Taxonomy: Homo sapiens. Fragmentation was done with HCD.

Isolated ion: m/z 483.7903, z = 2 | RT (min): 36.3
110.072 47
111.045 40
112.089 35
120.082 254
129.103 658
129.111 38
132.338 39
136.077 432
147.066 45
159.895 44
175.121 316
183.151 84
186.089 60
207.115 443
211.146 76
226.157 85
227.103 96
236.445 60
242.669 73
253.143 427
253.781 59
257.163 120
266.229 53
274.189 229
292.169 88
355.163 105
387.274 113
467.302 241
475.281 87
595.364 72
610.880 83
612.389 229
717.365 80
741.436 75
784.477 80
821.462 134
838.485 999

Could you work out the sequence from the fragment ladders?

At charge 2+, a precursor m/z of 483.7903 gives a neutral mass of 965.566 Da.

With water plus a proton (19.018) as the starting point, the y ladder from the C-terminus reads:
y1 175.121: +156.103 = R
y2 274.189: +99.068 = V
y3 387.274: +113.085 = L/I
y5 612.389: +225.115 = maybe P + Q; order not shown
y6 741.436: +129.047 = E
y7 838.485: +97.049 = P
Final y -> MH+: 128.09 = K

So far the sequence reads KPE<225.115>LVR, with masses in place of the unread parts. L is written for L/I.

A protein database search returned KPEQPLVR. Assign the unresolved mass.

225.115 = QP (calculated 225.111)
Calculated mass 965.566 Da; observed 965.566 Da.

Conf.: confident, 99%
Fragment matches: y1 175.121, y2 274.189, y3 387.274, y4++ 242.669, y5 612.389, y6 741.436, y7 838.485, b2 226.157, y2-NH3 257.163, y4-NH3 467.302, y5-NH3 595.364, y7-NH3 821.462, prec-NH3++ 475.281, internal PL-CO 183.151, internal PL 211.146, internal PE 227.103, internal PEQ 355.163, immonium R-NH3 112.089